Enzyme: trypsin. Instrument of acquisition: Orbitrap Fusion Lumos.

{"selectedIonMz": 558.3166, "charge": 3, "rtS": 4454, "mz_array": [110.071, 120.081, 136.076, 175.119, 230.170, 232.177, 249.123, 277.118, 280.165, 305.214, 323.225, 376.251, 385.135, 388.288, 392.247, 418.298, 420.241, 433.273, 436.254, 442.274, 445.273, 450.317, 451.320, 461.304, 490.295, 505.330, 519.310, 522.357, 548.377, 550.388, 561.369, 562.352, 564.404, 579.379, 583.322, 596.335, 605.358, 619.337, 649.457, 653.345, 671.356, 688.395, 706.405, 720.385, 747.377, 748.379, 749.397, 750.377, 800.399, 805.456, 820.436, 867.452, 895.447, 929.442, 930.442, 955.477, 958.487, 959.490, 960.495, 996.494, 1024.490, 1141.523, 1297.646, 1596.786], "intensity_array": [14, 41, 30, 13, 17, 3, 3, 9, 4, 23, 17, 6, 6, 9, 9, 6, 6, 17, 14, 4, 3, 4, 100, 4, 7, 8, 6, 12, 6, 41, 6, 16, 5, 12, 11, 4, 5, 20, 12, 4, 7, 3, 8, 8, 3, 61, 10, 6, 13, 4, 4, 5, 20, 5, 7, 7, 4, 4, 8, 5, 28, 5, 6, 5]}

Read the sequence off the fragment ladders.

Precursor m/z 558.3166, charge 3+, neutral mass 1671.928 Da.

Reading the y ions from the C-terminus, with water plus a proton (19.018) as the start:
y1 451.320: +432.302 = K(+304.21)
y2 550.388: +99.068 = V
y3 649.457: +99.069 = V
Last y -> MH+ (whole peptide): 1023.48 = a gap of unknown composition

Take a proton (1.007) as the start and read the b series from the N-terminus:
b1 433.273: +432.266 = Q with the terminal +304.21
b2 490.295: +57.022 = G
b3 619.337: +129.042 = E
b4 748.379: +129.042 = E
b5 895.447: +147.068 = F
b6 1024.490: +129.043 = E
Delta mass, final b ion to full peptide (MH+ minus water): 630.43 = a gap of unknown composition

The peptide matched here is [+304.2071]-QGEEFEVVK[+304.2071]; its mass is calculated as 1671.933 Da.

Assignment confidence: almost certain, 99%
What each peak is: {"y1": 451.320, "b4": 748.379, "Imm-F": 120.081, "y2": 550.388, "b6": 1024.490, "whole tag": 305.214, "b3": 619.337, "b5": 895.447, "b1": 433.273, "y3": 649.457, "y7-H2O 2+": 583.322, "int EF": 277.118, "a4": 720.385, "b2": 490.295, "a5": 867.452, "a6": 996.494, "int EF-CO": 249.123}